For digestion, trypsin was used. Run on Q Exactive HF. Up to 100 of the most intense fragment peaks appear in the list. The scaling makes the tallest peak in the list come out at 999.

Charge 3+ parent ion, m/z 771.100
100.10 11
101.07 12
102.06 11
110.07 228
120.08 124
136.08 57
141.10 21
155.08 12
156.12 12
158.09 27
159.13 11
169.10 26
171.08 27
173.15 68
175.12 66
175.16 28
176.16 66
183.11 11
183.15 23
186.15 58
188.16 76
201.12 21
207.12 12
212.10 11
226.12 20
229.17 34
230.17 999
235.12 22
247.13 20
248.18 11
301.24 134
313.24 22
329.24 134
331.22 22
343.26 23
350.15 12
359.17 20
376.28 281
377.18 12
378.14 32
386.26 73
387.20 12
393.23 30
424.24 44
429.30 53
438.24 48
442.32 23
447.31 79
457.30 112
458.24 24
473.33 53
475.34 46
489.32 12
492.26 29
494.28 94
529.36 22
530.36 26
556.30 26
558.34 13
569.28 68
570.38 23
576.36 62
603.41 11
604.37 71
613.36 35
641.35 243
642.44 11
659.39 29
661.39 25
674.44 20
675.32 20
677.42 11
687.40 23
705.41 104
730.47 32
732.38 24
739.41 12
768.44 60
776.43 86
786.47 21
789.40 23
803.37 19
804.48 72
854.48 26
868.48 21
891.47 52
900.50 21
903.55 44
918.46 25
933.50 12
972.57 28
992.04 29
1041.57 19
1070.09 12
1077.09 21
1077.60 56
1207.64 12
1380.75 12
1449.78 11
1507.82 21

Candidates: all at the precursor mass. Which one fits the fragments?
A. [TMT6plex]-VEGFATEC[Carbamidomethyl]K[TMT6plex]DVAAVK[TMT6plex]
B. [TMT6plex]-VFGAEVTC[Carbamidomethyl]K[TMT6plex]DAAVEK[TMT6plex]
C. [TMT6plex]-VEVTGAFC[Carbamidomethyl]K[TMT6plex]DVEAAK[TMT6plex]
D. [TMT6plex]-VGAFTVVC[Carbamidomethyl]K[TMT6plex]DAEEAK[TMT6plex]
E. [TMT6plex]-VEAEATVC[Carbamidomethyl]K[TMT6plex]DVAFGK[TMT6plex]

Result: D, [TMT6plex]-VGAFTVVC[Carbamidomethyl]K[TMT6plex]DAEEAK[TMT6plex].

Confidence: high
Peak labels: 102.06 = immonium E | 120.08 = immonium F | 230.17 = tag ion | 301.24 = a1 | 329.24 = b1 | 376.28 = y1 | 377.18 = int(GAFT) | 386.26 = b2 | 429.30 = a3 | 447.31 = y2 | 457.30 = b3 | 558.34 = y3-H2O | 576.36 = y3 | 604.37 = b4 | 677.42 = a5 | 687.40 = b5-H2O | 705.41 = b5 | 768.44 = b10(2+) | 776.43 = y5 | 786.47 = b6-H2O | 804.48 = b6 | 854.48 = y11(2+) | 868.48 = b12(2+) | 891.47 = y6 | 903.55 = b7 | 992.04 = y14(2+) | 1507.82 = y9